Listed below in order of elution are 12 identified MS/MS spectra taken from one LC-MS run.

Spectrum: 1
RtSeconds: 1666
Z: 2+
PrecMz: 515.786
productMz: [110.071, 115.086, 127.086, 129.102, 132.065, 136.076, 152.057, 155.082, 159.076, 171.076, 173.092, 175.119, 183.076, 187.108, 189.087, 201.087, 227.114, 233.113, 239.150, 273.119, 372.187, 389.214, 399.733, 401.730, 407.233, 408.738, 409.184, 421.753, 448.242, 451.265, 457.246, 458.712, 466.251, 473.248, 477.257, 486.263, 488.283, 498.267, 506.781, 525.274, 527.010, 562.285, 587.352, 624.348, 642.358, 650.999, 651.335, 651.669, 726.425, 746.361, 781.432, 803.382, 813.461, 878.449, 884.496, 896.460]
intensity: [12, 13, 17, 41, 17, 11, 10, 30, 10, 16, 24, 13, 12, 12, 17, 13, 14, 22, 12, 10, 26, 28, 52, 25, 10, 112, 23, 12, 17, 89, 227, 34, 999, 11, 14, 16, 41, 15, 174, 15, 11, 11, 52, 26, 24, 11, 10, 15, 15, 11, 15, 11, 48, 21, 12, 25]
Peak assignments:
y2	233.113
y3	389.214
y4	488.283
y5	587.352
y8^2	451.265
b2	201.087
b6	642.358
b7^2	399.733
b8^2	457.246
y3-NH3	372.187
y6-NH3	726.425
y7-NH3	813.461
y7-NH3^2	407.233
y8-NH3	884.496
b2-H2O	183.076
b5-H2O	525.274
b6-H2O	624.348
b7-NH3	781.432
b8-NH3	896.460
b8-H2O^2	448.242
a2	173.092
parent-H2O^2	506.781
Interpretation: EASRVVRDV
Match confidence: high
Matched intensity: 37% | Protein match: MAP kinase-interacting serine/threonine-protein kinase 1 (MKNK1, Q9BUB5)

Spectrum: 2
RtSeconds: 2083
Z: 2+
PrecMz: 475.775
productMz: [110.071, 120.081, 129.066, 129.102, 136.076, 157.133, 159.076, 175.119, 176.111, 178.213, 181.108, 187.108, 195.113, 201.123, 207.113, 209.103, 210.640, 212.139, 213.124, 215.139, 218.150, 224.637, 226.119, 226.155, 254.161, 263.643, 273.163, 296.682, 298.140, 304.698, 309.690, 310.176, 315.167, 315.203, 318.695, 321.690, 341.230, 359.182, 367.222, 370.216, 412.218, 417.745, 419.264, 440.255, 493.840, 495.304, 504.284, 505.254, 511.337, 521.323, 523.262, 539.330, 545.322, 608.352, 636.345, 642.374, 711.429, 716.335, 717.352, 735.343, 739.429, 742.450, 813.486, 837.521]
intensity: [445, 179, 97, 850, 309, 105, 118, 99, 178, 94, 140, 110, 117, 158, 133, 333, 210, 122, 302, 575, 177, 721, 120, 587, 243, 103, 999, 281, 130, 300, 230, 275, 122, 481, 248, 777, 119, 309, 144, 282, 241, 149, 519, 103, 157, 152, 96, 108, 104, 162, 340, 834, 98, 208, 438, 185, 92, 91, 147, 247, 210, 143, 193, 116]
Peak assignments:
y2	218.150
y3	315.203
y7	742.450
y8	813.486
b2	209.103
b5	523.262
b6	636.345
y2-NH3	201.123
b5-H2O	505.254
a2	181.108
a6	608.352
imm H	110.071
Interpretation: HALSNLPKA
Match confidence: high
Matched intensity: 19% | Protein match: 26S proteasome non-ATPase regulatory subunit 11 (PSMD11, O00231)

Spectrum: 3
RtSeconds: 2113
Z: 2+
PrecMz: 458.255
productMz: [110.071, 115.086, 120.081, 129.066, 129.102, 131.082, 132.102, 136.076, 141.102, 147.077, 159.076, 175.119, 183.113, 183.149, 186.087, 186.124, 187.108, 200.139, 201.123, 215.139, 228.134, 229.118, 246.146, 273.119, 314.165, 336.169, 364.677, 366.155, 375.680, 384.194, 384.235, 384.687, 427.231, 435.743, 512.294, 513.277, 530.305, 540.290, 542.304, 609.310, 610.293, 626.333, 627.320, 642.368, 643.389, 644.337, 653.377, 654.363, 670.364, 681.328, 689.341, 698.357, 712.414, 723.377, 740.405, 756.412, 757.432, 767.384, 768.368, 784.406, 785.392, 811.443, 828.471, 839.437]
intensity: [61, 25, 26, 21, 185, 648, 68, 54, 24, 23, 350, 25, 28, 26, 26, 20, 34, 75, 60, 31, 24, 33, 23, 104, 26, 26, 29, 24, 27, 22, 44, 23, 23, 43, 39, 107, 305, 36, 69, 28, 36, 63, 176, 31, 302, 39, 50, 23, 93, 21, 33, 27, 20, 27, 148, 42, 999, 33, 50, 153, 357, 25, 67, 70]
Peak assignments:
y1	132.102
y2	246.146
y4	530.305
y5	643.389
y6	757.432
y7	828.471
b2	159.076
b3	273.119
b5	542.304
b6	670.364
b7	784.406
y2-H2O	228.134
y2-NH3	229.118
y4-H2O	512.294
y4-NH3	513.277
y6-NH3	740.405
y7-NH3	811.443
b7-NH3	767.384
b7-NH3^2	384.194
a2	131.082
a6	642.368
a7	756.412
internal AN	186.087
internal NIR	384.235
Interpretation: SANIRQNL
Match confidence: high
Matched intensity: 65%

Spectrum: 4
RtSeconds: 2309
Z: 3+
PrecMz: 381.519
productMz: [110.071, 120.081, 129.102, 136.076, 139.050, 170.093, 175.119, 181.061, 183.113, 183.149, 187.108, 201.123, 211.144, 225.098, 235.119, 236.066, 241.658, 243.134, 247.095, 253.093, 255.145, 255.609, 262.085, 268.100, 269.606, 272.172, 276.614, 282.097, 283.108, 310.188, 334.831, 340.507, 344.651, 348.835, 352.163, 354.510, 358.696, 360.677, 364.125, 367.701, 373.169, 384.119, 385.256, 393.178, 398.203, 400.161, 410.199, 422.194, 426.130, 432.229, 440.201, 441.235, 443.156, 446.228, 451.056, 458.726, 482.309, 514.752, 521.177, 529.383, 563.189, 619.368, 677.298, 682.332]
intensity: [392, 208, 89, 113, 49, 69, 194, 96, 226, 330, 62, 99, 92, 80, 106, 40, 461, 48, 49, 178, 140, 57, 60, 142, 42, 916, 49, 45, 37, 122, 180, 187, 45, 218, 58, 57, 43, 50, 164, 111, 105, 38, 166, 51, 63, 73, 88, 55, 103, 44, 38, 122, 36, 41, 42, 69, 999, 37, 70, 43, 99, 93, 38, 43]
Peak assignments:
y1	175.119
y2	272.172
y3	385.256
y4	482.309
y4^2	241.658
y5	619.368
y5^2	310.188
y6^2	367.701
y7^2	441.235
y8^2	514.752
b2	262.085
y2-NH3	255.145
y6-H2O^2	358.696
y7-H2O^2	432.229
internal PI-CO	183.149
internal PI	211.144
internal DH-CO	225.098
internal HP	235.119
internal DH	253.093
internal FDH	400.161
imm H	110.071
imm F	120.081
Interpretation: NM[Oxidation]FDHPIPR
Match confidence: high
Matched intensity: 60% | Protein match: Ubiquitin recognition factor in ER-associated degradation protein 1 (UFD1, Q92890)

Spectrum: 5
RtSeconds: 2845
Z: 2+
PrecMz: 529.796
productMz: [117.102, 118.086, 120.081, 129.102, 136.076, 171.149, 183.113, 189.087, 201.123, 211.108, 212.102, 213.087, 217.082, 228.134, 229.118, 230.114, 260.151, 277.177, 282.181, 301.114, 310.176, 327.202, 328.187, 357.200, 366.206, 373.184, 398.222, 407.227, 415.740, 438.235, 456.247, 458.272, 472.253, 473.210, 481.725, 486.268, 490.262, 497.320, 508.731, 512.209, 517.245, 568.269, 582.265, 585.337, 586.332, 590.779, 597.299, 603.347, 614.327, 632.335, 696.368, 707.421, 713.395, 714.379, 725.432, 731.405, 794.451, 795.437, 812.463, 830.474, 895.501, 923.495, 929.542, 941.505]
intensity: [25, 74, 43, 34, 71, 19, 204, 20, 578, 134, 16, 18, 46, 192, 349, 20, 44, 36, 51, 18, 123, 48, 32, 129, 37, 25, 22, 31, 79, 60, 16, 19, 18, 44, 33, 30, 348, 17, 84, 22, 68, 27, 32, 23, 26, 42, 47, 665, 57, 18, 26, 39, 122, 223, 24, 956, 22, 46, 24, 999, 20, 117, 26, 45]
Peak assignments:
y1	118.086
y4	490.262
y5	603.347
y6	731.405
y6^2	366.206
y7	830.474
y7^2	415.740
y8	929.542
b2	229.118
b3	328.187
b4	456.247
b6	725.432
b7	812.463
b8	941.505
y4-H2O	472.253
y5-H2O	585.337
y6-H2O	713.395
y6-NH3	714.379
y6-H2O^2	357.200
y7-NH3^2	407.227
b2-H2O	211.108
b3-H2O	310.176
b4-H2O	438.235
b6-H2O	707.421
b7-H2O	794.451
b7-NH3	795.437
b7-NH3^2	398.222
b8-H2O	923.495
a2	201.123
internal SE-CO	189.087
internal SE	217.082
internal VQ	228.134
internal VVQ	327.202
internal RSE	373.184
internal IRSE	486.268
internal VQIR	497.320
Interpretation: EVVQIRSEV
Match confidence: high
Matched intensity: 83% | Protein match: Ankycorbin (RAI14, Q9P0K7)

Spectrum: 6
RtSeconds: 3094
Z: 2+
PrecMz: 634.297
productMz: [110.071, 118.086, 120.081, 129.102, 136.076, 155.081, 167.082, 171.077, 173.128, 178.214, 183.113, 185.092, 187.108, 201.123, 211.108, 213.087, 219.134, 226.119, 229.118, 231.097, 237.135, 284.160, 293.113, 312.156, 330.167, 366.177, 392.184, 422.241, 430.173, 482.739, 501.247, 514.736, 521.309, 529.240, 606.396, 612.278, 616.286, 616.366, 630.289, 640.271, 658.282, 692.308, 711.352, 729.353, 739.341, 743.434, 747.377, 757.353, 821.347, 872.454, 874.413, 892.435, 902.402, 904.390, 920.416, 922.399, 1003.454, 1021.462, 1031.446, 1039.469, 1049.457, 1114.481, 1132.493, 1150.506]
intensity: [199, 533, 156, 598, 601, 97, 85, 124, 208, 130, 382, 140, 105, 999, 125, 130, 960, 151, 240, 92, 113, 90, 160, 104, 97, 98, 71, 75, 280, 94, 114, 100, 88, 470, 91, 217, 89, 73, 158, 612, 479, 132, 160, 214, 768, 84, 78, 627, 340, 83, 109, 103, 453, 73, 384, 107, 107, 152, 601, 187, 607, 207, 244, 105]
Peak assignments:
y1	118.086
y2	219.134
y8	1039.469
b2	229.118
b3	392.184
b5	658.282
b6	757.353
b7	920.416
b8	1049.457
b9	1150.506
y3-H2O	330.167
y6-H2O	729.353
y8-H2O	1021.462
b2-H2O	211.108
b5-H2O	640.271
b6-H2O	739.341
b7-H2O	902.402
b8-H2O	1031.446
b9-H2O	1132.493
a2	201.123
a5	630.289
internal ET-H2O	213.087
internal ET	231.097
internal HV	237.135
internal YE	293.113
internal EHV	366.177
internal YEH	430.173
internal VYEH	529.240
imm H	110.071
imm Y	136.076
Interpretation: EVYEHVYETV
Match confidence: high
Matched intensity: 69% | Protein match: Protein lin-7 homolog C (LIN7C, Q9NUP9)

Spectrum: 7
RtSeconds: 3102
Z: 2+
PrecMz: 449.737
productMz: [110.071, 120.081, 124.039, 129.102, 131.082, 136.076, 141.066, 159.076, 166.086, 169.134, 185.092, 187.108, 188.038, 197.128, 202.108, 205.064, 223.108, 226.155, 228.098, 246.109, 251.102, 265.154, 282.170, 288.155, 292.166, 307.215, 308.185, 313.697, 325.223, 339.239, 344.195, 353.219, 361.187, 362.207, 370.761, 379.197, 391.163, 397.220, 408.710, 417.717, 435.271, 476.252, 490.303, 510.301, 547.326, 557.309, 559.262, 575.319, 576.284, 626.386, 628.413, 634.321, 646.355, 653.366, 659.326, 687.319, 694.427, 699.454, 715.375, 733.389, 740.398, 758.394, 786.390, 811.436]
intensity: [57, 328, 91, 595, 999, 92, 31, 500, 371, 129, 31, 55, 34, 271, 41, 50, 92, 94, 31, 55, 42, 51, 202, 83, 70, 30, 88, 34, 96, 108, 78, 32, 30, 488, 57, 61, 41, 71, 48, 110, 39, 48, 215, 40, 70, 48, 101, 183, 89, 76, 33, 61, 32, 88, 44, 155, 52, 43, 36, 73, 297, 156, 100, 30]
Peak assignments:
y1	166.086
y2	265.154
y3	362.207
y4	490.303
y5	653.366
y6	740.398
y7	811.436
b2	159.076
b3	246.109
b6	634.321
b7	733.389
y3-H2O	344.195
y7-H2O^2	397.220
b2-H2O	141.066
b3-H2O	228.098
b4-H2O	391.163
b7-H2O	715.375
a2	131.082
internal PV-CO	169.134
internal PV	197.128
internal SY-CO	223.108
internal KP	226.155
internal SY	251.102
internal YK	292.166
internal KPV	325.223
internal SYK-H2O	361.187
internal SYK	379.197
internal SYKP	476.252
imm F	120.081
imm Y	136.076
Interpretation: SASYKPVF
Match confidence: high
Matched intensity: 62% | Protein match: Staphylococcal nuclease domain-containing protein 1 (SND1, Q7KZF4)

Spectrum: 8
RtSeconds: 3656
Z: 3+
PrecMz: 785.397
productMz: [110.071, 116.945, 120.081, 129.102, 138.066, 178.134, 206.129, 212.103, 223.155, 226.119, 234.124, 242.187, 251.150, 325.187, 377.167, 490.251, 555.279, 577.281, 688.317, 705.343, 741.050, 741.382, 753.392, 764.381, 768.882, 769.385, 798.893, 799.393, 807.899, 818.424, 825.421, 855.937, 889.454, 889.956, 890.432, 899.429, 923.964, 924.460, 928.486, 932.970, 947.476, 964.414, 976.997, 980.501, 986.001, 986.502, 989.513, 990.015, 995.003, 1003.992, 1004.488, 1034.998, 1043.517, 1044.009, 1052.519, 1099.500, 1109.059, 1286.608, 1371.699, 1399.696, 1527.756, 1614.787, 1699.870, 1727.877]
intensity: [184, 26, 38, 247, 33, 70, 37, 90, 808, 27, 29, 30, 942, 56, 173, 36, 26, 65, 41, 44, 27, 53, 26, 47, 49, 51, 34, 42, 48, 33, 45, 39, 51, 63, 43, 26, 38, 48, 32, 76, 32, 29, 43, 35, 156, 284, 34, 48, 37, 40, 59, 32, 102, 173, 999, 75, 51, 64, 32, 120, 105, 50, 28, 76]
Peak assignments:
y3	377.167
y4	490.251
y5	577.281
y6	705.343
y7	818.424
y15^2	890.432
y17^2	1003.992
y18^2	1052.519
y19^2	1109.059
b2	251.150
b13^2	768.882
b14^2	825.421
b15^2	889.454
b16^2	932.970
b17^2	989.513
y6-NH3	688.317
y8-H2O	947.476
y18-H2O^2	1043.517
y18-NH3^2	1044.009
b16-H2O^2	923.964
b16-NH3^2	924.460
b17-H2O^2	980.501
a2	223.155
internal PN	212.103
internal LK	242.187
internal LPN	325.187
internal PNLTE	555.279
imm H	110.071
imm F	120.081
b13^2 M+1	769.385
b15^2 M+1	889.956
b17^2 M+1	990.015
y17^2 M+1	1004.488
Interpretation: HLPNLTEEQRNGFIQSLKDD
Match confidence: fairly high
Matched intensity: 70% | Protein match: Immunoglobulin G-binding protein A (spa, P38507)

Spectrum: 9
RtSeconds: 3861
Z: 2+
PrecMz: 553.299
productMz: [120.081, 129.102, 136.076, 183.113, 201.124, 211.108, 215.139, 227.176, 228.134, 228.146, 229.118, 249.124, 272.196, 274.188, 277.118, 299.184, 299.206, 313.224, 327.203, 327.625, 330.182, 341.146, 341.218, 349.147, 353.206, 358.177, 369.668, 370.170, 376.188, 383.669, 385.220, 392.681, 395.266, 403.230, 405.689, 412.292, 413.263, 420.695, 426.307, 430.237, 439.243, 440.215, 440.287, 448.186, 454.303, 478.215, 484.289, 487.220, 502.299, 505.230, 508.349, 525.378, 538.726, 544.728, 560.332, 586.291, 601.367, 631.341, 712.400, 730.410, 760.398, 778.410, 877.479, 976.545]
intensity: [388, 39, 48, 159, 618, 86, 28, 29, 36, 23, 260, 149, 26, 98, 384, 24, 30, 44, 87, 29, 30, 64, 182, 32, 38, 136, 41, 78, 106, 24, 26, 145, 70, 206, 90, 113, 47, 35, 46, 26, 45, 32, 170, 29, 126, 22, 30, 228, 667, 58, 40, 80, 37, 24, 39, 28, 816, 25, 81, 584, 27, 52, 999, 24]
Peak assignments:
y2	274.188
y3	403.230
y4	502.299
y5	601.367
y6	730.410
y7	877.479
y7^2	439.243
y8	976.545
b2	229.118
b3	376.188
b4	505.230
y3-H2O	385.220
y4-H2O	484.289
y6-H2O	712.400
y7-H2O^2	430.237
b2-H2O	211.108
b3-H2O	358.177
b4-H2O	487.220
b5-H2O	586.291
a2	201.124
internal FE-CO	249.124
internal FE	277.118
imm F	120.081
Interpretation: EVFEVVERV
Match confidence: high
Matched intensity: 72% | Protein match: Probable helicase with zinc finger domain (HELZ, P42694)

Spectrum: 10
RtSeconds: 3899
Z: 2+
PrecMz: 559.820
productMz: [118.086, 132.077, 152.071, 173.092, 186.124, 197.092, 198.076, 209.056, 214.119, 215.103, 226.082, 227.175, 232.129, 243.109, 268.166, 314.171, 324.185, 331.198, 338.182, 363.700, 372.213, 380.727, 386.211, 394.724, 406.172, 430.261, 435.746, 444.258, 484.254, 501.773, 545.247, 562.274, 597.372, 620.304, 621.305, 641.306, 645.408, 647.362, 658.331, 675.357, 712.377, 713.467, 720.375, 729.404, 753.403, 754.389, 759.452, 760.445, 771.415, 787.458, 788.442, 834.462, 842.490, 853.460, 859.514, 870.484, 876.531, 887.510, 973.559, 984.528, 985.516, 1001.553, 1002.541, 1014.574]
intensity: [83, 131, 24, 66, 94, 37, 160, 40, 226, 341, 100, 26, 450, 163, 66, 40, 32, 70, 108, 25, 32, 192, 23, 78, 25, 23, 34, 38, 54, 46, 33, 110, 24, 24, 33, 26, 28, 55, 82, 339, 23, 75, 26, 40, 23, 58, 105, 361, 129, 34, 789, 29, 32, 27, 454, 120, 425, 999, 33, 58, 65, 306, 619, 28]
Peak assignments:
y1	118.086
y2	232.129
y3	331.198
y6	713.467
y7	876.531
b2	243.109
b3	406.172
b4	562.274
b5	675.357
b5^2	338.182
b6	788.442
b6^2	394.724
b7	887.510
b7^2	444.258
b8	1001.553
y2-H2O	214.119
y2-NH3	215.103
y3-NH3	314.171
b2-NH3	226.082
b4-NH3	545.247
b5-NH3	658.331
b6-NH3	771.415
b6-NH3^2	386.211
b7-NH3	870.484
b7-NH3^2	435.746
b8-NH3	984.528
a5	647.362
a6	760.445
a7	859.514
a8	973.559
internal LI	227.175
Interpretation: NQYRLIVNV
Match confidence: high
Matched intensity: 73% | Protein match: DNA replication licensing factor MCM3 (MCM3, P25205)

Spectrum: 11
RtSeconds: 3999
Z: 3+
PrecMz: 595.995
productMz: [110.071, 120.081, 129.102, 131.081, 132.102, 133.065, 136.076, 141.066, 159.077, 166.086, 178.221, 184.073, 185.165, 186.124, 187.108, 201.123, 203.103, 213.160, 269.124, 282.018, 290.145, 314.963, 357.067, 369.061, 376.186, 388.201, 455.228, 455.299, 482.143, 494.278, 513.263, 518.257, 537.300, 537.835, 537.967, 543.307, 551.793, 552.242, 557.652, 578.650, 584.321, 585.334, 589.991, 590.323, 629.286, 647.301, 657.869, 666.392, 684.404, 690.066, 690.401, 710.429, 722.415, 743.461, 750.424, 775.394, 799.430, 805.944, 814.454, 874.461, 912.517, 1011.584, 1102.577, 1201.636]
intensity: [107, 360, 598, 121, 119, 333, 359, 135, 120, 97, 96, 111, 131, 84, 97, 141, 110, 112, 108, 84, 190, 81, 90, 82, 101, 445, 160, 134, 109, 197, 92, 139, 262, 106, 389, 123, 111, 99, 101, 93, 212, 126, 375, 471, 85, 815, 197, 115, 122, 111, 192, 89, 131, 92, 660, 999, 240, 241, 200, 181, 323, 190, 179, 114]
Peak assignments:
y2	290.145
y4	518.257
y5	647.301
y6	775.394
y6^2	388.201
y7	874.461
y8^2	494.278
y9	1102.577
y9^2	551.793
y10	1201.636
y11^2	657.869
y13^2	750.424
y14^2	814.454
y14^3	543.307
b2	159.077
b6	585.334
b7	684.404
b8	799.430
b9	912.517
b10	1011.584
y5-H2O	629.286
y14-NH3^2	805.944
b2-H2O	141.066
b3-H2O	269.124
b5-NH3	455.228
b7-H2O	666.392
a2	131.081
parent-H2O^3	589.991
parent-NH3^3	590.323
internal IV-CO	185.165
internal GK	186.124
internal IV	213.160
Interpretation: GTQGKIVDLVKELDRD
Match confidence: high
Matched intensity: 60% | Protein match: Alpha-1-antitrypsin (SERPINA1, P01009)

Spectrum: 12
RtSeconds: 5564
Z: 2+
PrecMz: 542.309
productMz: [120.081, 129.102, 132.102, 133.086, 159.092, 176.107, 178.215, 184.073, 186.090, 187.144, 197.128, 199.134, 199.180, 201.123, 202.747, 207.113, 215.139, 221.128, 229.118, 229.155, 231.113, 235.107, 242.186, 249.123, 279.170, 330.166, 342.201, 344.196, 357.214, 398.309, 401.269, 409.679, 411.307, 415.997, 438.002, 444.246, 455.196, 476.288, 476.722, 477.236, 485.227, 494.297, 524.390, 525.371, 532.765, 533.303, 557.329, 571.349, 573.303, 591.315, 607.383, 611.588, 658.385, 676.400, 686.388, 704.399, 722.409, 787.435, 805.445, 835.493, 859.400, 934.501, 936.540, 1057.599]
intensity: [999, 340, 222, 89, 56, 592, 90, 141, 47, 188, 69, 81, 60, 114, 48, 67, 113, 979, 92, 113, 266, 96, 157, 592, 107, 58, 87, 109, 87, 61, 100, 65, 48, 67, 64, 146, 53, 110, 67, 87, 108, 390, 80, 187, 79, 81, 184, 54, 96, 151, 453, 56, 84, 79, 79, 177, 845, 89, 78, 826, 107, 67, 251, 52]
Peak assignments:
y1	132.102
y2	279.170
y4	494.297
y5	607.383
y6	722.409
y7	835.493
y8	936.540
b2	249.123
b4	477.236
b7	805.445
y4-H2O	476.288
y6-H2O	704.399
b2-H2O	231.113
b3-H2O	344.196
b7-H2O	787.435
b8-H2O	934.501
a2	221.128
parent-H2O^2	533.303
internal TI-CO	187.144
internal TI-H2O	197.128
internal ID-CO	201.123
internal SF-CO	207.113
internal TI	215.139
internal ID	229.118
internal SF	235.107
internal IK	242.186
internal TID	330.166
internal IDI	342.201
internal DIK	357.214
internal DIKS	444.246
imm F	120.081
Interpretation: FTIDIKSFL
Match confidence: high
Matched intensity: 69% | Protein match: Paraspeckle component 1 (PSPC1, Q8WXF1)

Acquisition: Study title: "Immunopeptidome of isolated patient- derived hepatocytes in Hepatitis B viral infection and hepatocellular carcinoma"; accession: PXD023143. The sample material stems from Homo sapiens. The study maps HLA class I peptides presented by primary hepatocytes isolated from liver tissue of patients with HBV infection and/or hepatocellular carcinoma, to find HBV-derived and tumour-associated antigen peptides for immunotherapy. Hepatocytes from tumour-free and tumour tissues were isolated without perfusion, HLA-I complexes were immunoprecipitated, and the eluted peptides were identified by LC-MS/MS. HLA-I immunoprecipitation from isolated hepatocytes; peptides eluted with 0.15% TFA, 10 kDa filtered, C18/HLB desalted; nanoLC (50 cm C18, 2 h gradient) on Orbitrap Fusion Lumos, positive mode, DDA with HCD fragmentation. The sample: extract: HLA-I bound peptides (immunoprecipitation). Was there a digestion step? No, the peptides were measured without protease treatment. Setup: Orbitrap Fusion Lumos, HCD.